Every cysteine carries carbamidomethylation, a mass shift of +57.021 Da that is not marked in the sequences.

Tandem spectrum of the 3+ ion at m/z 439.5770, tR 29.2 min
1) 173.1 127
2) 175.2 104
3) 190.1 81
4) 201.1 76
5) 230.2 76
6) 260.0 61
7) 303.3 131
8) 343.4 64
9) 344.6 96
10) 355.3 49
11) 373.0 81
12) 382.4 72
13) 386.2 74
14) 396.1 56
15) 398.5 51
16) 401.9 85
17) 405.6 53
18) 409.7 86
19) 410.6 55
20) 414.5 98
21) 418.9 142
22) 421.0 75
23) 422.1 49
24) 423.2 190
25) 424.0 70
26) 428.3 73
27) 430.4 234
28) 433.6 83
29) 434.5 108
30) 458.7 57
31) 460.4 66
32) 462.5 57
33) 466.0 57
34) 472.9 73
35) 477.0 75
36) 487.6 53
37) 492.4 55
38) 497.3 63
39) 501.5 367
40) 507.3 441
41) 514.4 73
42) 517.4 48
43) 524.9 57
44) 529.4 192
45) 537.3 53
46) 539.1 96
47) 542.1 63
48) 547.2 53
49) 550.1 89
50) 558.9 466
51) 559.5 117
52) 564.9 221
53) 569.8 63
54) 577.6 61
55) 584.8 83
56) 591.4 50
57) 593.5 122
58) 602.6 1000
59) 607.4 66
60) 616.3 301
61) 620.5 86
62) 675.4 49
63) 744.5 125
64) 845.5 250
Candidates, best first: {"LSDGVTKSPEKR": "very strong"}
Modified residues: none | Elemental formula: C55H97N17O20 | Precursor mass error: -0.3 ppm | Order not fixed by the main ion series: P9-E10
Ion assignments: 602.6 y11++; 558.9 y10++; 501.5 y9++; 616.3 y5; 845.5 y7; 529.4 y4; 423.2 y7++; 303.3 y2; 173.1 a2; 744.5 y6; 593.5 y11-H2O++; 434.5 b9-H2O++; 175.2 y1; 433.6 precursor-H2O+++; 373.0 y6++ or y10+++; 201.1 b2; 472.9 y8++; 355.3 b4-H2O

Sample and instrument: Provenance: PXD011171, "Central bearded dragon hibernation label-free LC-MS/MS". This one is from Pogona vitticeps. Protein cleavage by trypsin. The instrument used was Orbitrap Fusion Lumos. MS2 resolution: low (0.5 m/z tolerance).